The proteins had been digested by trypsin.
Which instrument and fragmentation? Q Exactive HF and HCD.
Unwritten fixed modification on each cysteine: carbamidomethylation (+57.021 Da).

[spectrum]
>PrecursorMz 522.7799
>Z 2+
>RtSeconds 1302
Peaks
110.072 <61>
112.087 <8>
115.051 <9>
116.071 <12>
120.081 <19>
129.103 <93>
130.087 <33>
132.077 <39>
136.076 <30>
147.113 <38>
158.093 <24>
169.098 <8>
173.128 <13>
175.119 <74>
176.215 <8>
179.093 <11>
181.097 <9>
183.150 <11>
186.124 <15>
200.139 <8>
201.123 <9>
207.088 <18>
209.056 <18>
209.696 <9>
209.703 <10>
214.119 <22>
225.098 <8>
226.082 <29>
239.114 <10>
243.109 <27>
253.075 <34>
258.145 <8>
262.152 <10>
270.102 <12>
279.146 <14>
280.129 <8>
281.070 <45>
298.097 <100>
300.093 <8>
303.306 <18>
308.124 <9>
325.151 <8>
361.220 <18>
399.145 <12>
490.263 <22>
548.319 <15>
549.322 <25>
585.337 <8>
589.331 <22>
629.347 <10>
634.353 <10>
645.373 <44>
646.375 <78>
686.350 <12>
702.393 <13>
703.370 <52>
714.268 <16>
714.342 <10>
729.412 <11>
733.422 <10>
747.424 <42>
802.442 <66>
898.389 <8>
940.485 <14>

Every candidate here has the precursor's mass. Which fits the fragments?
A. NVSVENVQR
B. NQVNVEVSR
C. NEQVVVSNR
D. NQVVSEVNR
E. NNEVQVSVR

The peptide is NQVNVEVSR (B). b and y ions matched: 2 for A, 8 for B, 1 for C, 4 for D and 2 for E.

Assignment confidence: 99%
Interpreted peaks: 112.087 [imm. R-NH3] | 158.093 [y1-NH3] | 175.119 [y1] | 225.098 [b2-H2O] | 226.082 [b2-NH3] | 243.109 [b2] | 262.152 [y2] | 325.151 [b3-NH3] | 361.220 [y3] | 490.263 [y4] | 589.331 [y5] | 686.350 [y6-NH3] | 703.370 [y6] | 802.442 [y7]